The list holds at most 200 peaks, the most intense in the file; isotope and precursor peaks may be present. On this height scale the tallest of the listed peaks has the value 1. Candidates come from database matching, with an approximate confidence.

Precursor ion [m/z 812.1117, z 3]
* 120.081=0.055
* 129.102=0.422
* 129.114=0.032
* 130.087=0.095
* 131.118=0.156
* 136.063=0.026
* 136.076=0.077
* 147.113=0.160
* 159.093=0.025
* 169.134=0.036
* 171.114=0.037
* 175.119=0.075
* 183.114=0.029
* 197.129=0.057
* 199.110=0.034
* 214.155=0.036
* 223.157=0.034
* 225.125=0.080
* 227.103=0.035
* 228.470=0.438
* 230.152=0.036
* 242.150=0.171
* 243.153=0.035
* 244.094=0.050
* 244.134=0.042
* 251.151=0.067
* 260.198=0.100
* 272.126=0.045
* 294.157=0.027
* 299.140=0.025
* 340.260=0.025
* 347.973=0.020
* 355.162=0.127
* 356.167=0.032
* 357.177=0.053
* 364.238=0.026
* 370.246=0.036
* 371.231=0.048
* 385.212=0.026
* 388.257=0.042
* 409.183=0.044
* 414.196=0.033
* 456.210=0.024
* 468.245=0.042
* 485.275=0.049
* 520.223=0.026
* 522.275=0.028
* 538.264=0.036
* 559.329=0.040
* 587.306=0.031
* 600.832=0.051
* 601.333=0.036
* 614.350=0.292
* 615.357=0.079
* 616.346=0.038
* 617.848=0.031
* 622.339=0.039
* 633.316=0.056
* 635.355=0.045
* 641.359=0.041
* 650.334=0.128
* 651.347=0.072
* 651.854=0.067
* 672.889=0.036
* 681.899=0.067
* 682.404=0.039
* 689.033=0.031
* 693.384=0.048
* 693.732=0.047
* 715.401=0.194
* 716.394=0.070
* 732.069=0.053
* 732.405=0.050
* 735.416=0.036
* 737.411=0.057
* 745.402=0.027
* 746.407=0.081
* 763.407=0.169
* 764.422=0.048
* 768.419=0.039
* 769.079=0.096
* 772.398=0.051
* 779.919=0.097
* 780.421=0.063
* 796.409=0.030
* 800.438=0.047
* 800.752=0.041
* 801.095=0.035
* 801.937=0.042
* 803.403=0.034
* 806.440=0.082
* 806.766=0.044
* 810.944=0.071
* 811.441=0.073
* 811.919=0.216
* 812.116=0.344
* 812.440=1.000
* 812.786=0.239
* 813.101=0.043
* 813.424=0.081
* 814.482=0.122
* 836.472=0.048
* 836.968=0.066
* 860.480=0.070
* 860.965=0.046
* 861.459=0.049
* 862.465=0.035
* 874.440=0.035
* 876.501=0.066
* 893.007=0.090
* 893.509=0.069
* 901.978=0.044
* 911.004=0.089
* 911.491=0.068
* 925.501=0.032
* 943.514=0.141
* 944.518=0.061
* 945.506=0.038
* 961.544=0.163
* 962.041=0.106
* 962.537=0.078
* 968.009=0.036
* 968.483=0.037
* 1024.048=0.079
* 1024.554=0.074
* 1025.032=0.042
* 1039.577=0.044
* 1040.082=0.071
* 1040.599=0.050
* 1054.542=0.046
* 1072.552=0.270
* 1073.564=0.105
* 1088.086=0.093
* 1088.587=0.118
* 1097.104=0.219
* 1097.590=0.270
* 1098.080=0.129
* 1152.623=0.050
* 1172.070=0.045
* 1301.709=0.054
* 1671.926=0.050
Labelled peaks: 147.113 y1 +K, 260.198 y2 +L, 388.257 y3 +Q, 614.350 y5 +PE, 715.401 y6 +T, 814.482 y7 +V, 943.514 y8 +E, 1072.552 y9 +E, 600.832 y10^2 +K, 1301.709 y11 +T, 651.347 y11^2, 779.919 y13^2 +KE, 1671.926 y14 +I, 836.472 y14^2, 893.007 y15^2 +I, 961.544 y16^2 +H, 1039.577 y18^2 +GV, 1097.104 y19^2 +D, 242.150 b2 +LQ, 357.177 b3 +D, 414.196 b4 +G, 650.334 b6 +VH, 763.407 b7 +I, 876.501 b8 +I, 617.848 b11^2 +KET, 681.899 b12^2 +K, 746.407 b13^2 +E, 860.480 b15^2 +EV, 911.004 b16^2 +T, 1024.048 b18^2 +PE, 1088.086 b19^2 +Q, 129.102 y1-H2O, 130.087 y1-NH3, 370.246 y3-H2O, 371.231 y3-NH3, 925.501 y8-H2O, 1054.542 y9-H2O, 1152.623 y20-NH3^2, 225.125 b2-NH3, 745.402 b7-H2O, 672.889 b12-H2O^2, 737.411 b13-H2O^2, 801.937 b14-H2O^2, 901.978 b16-H2O^2, 214.155 a2, 735.416 a7, 806.440 p-NH3^3, 812.116 p^3, 171.114 int(TP-CO), 199.110 int(TP), 223.157 int(HI-CO), 227.103 int(PE), 230.152 int(TK), 244.094 int(QD), 251.151 int(HI), 272.126 int(DGV), 294.157 int(GVH), 355.162 int(PEQ), 364.238 int(HII), 409.183 int(DGVH), 456.210 int(TPEQ), 468.245 int(PEQL), 243.153 b2+i, 356.167 int(PEQ)+i, 601.333 y10^2+i, 615.357 y5+i, 651.854 y11^2+i, 682.404 b12^2+i, 780.421 y13^2+i, 836.968 y14^2+i, 893.509 y15^2+i, 944.518 y8+i, 962.041 y16^2+i, 962.537 y16^2+2i, 1024.554 b18^2+i, 1040.082 y18^2+i, 1073.564 y9+i, 1088.587 b19^2+i
First choice: LQDGVHIIKETKEEVTPEQLK (0.99)
Molecular formula: C107H180N28O36
Organism: Homo sapiens

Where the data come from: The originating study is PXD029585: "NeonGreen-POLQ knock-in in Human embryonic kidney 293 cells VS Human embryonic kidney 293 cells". Material from Homo sapiens was analysed. Experimental condition: strain: HEK-293T; material: nuclear extract; extract: mNeonGreen-Trap immunoprecipitation. The digest was prepared with trypsin. The measurements used Orbitrap Exploris 480 as the mass spectrometer and HCD for fragmentation.